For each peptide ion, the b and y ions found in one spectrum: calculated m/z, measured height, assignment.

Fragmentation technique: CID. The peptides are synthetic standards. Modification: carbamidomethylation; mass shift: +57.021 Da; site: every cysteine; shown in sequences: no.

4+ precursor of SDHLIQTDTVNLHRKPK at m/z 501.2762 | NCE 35
283.650  3 (b5^2+)
340.125  3 (b3)
347.680  20 (b6^2+)
364.893  7 (y9^3+)
389.756  10 (y6^2+)
398.203  10 (b7^2+)
403.235  7 (y10^3+)
446.777  27 (y7^2+)
453.209  7 (b4)
455.717  17 (b8^2+)
479.604  13 (y12^3+)
546.835  77 (y9^2+)
566.293  17 (b5)
600.680  3 (y15^3+)
604.349  33 (y10^2+)
619.331  10 (b16^3+)
654.873  100 (y11^2+)
694.352  10 (b6)
718.902  10 (y12^2+)

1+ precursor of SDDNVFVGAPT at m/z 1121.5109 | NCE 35
432.136  1 (b4)
444.245  3 (y5)
531.205  3 (b5)
591.314  6 (y6)
678.273  5 (b6)
690.382  1 (y7)
777.341  18 (b7)
834.363  4 (b8)
905.400  100 (b9)
1002.453  4 (b10)

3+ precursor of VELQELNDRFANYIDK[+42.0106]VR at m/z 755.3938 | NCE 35
229.118  6 (b2)
274.187  2 (y2)
342.202  5 (b3)
418.237  2 (y6^2+)
444.293  7 (y3)
470.261  4 (b4)
475.259  2 (y7^2+)
510.777  2 (y8^2+)
549.283  11 (b9^2+)
559.320  35 (y4)
584.311  3 (y9^2+)
599.304  6 (b5)
622.817  7 (b10^2+)
658.336  14 (b11^2+)
662.362  7 (y10^2+)
672.404  44 (y5)
712.388  7 (b6)
715.357  14 (b12^2+)
719.875  9 (y11^2+)
776.897  31 (y12^2+)
796.889  36 (b13^2+)
826.430  3 (b7)
833.439  38 (y13^2+)
835.467  16 (y6)
853.431  11 (b14^2+)
897.960  58 (y14^2+)
910.944  81 (b15^2+)
941.457  2 (b8)
949.510  19 (y7)
961.990  59 (y15^2+)
995.997  4 (b16^2+)
1018.532  100 (y16^2+)
1020.547  9 (y8)
1045.531  4 (b17^2+)
1083.053  11 (y17^2+)
1097.559  3 (b9)
1167.616  2 (y9)
1244.627  1 (b10)
1315.664  4 (b11)

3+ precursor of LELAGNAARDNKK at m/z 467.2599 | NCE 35
243.134  13 (b2)
356.218  2 (b3)
427.255  1 (b4)
487.262  6 (y9^2+)
522.781  12 (y10^2+)
579.323  100 (y11^2+)
643.844  6 (y12^2+)

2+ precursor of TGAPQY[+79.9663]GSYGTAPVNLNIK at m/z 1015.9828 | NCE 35
374.240  3 (y3)
455.225  1 (b5)
487.324  2 (y4)
601.367  7 (y5)
698.255  4 (b6)
700.435  1 (y6)
755.276  1 (b7)
797.488  47 (y7)
842.308  3 (b8)
852.903  1 (y15^2+)
868.525  13 (y8)
901.430  100 (y16^2+)
936.948  11 (y17^2+)
965.459  1 (y18^2+)
969.573  6 (y9)
1005.371  2 (b9)
1026.594  12 (y10)
1163.441  3 (b11)
1189.658  8 (y11)
1234.478  11 (b12)
1276.690  3 (y12)
1333.711  10 (y13)
1430.599  3 (b14)
1544.642  1 (b15)
1576.741  3 (y14)
1657.726  2 (b16)
1771.769  1 (b17)

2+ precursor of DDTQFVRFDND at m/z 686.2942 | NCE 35
231.061  6 (b2)
248.088  9 (y2)
332.109  7 (b3)
363.115  5 (y3)
460.167  7 (b4)
505.241  2 (b8^2+)
510.183  30 (y4)
520.743  3 (y8^2+)
562.754  21 (b9^2+)
571.267  18 (y9^2+)
607.236  32 (b5)
619.775  62 (b10^2+)
628.781  6 (y10^2+)
666.284  100 (y5)
706.304  54 (b6)
765.353  39 (y6)
862.405  68 (b7)
912.421  45 (y7)
1009.474  18 (b8)
1040.480  8 (y8)
1124.501  27 (b9)
1141.527  2 (y9)

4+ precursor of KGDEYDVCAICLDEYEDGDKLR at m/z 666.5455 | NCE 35
404.180  4 (b7^2+)
484.195  9 (b8^2+)
498.243  3 (y8^2+)
504.893  11 (y12^3+)
519.714  18 (b9^2+)
542.587  18 (y13^3+)
562.765  7 (y9^2+)
566.266  6 (y14^3+)
576.255  16 (b10^2+)
588.346  1 (y5)
593.257  2 (b5)
620.278  42 (y10^2+)
652.633  4 (y16^3+)
656.271  8 (b11^2+)
676.820  15 (y11^2+)
708.284  17 (b6)
712.813  4 (b12^2+)
756.835  100 (y12^2+)
807.352  19 (b7)
813.377  46 (y13^2+)
848.896  47 (y14^2+)
928.911  27 (y15^2+)
967.383  5 (b8)
978.445  1 (y16^2+)
1038.420  20 (b9)
1151.504  3 (b10)

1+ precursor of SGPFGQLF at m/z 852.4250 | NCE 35
279.170  1 (y2)
389.182  6 (b4)
407.229  3 (y3)
446.203  7 (b5)
464.250  5 (y4)
574.262  31 (b6)
611.319  1 (y5)
687.346  100 (b7)
708.372  56 (y6)
765.393  2 (y7)

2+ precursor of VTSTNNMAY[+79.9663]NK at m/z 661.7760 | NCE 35
201.123  9 (b2)
261.156  15 (y2)
353.635  3 (y5^2+)
389.203  3 (b4)
467.678  7 (y7^2+)
503.246  10 (b5)
504.185  62 (y3)
518.202  3 (y8^2+)
561.718  100 (y9^2+)
575.223  66 (y4)
612.242  44 (y10^2+)
617.289  15 (b6)
706.263  29 (y5)
748.329  15 (b7)
819.367  14 (b8)
820.306  42 (y6)
934.349  40 (y7)
1035.396  26 (y8)
1062.396  14 (b9)
1122.429  88 (y9)
1176.439  6 (b10)
1223.476  2 (y10)

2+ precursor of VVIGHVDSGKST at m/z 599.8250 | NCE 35
199.144  13 (b2)
207.098  4 (y2)
312.228  3 (b3)
335.193  2 (y3)
360.706  3 (b7^2+)
369.250  3 (b4)
392.214  3 (y4)
415.704  10 (y8^2+)
432.732  8 (b9^2+)
444.215  11 (y9^2+)
479.246  30 (y5)
496.780  41 (b10^2+)
500.757  98 (y10^2+)
506.309  15 (b5)
540.296  100 (b11^2+)
550.291  16 (y11^2+)
605.377  7 (b6)
693.341  17 (y7)
720.404  42 (b7)
807.436  9 (b8)
830.400  13 (y8)
864.457  20 (b9)
887.422  33 (y9)
992.552  31 (b10)
1000.506  28 (y10)

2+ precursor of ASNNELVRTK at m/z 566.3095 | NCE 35
248.160  14 (y2)
273.119  5 (b3)
373.232  3 (y6^2+)
387.162  14 (b4)
404.262  100 (y3)
430.253  30 (y7^2+)
442.733  11 (b8^2+)
487.275  5 (y8^2+)
493.257  11 (b9^2+)
503.330  59 (y4)
516.205  35 (b5)
530.791  27 (y9^2+)
616.414  76 (y5)
629.289  14 (b6)
728.357  19 (b7)
745.457  46 (y6)
859.500  76 (y7)
884.458  32 (b8)
985.506  30 (b9)